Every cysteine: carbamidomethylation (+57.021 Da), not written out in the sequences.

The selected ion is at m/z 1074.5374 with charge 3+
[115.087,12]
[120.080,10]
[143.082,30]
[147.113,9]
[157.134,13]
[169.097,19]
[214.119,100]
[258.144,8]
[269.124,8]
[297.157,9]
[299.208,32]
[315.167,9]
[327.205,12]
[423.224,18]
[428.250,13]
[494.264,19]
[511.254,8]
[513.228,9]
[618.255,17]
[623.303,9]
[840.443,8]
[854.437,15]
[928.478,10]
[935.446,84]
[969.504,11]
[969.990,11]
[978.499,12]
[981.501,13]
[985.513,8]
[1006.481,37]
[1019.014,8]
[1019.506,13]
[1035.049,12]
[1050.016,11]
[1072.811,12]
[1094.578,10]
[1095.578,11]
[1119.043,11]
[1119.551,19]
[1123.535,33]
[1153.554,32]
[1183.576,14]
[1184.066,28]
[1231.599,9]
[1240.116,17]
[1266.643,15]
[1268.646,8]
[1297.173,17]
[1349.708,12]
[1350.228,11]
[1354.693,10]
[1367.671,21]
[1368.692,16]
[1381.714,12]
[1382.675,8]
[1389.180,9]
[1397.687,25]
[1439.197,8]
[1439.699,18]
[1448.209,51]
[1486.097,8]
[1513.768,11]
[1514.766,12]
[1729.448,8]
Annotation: {"b3": 214.119, "y8": 935.446, "y26++": 1448.209, "y9": 1006.481, "y10": 1153.554, "a4": 299.208, "b2": 143.082, "y25++": 1397.687, "y12": 1367.671, "y20++ M+1": 1119.551, "y4": 494.264, "AP internal": 169.097, "y26-NH3++": 1439.699, "y3": 423.224, "y22++": 1240.116, "y11": 1266.643, "b17++": 854.437, "y21++": 1183.576, "b5": 428.250, "b4": 327.205, "b19++": 978.499, "a2": 115.087, "y13": 1514.766, "b14-NH3": 1381.714, "b20++": 1035.049, "b19-NH3++": 969.990, "y20++": 1119.043, "b19-H2O++": 969.504, "b15": 1513.768, "imm. F": 120.080, "PTNEA internal": 513.228, "y25-NH3++": 1389.180, "y5": 623.303, "y22-NH3++": 1231.599, "y1": 147.113, "y26-H2O++": 1439.197, "b10": 985.513, "y2-H2O": 258.144}
Rank 1: AAAITSDLLESLGRDGHFTLFAPTNEAFEK
Estimated confidence: very strong, 99%
Elemental formula: C144H221N37O47
Calculated monoisotopic mass: 3220.6041 Da
Share of listed intensity explained: 71%
Bond coverage: 18 of 29
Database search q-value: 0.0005
Protein match: Periostin (Postn, Q62009)
Residues: 254-283
Taxon: Mus musculus
Precursor neutral mass: 3220.590 Da
Order taken from the database: S6-L8, S11-D15, G16-H17, P23-N25, F28-E29

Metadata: The biological source of the sample is Mus musculus. Sample conditions: material: extracellular matrix deposited by neonatal dermal fibroblasts; genotype: wild type; extract: decellularized matrix, urea solubilized, deglycosylated, Lys-C/trypsin digest. enzyme=trypsin. The mass spectrometer used for acquisition was LTQ Orbitrap Velos.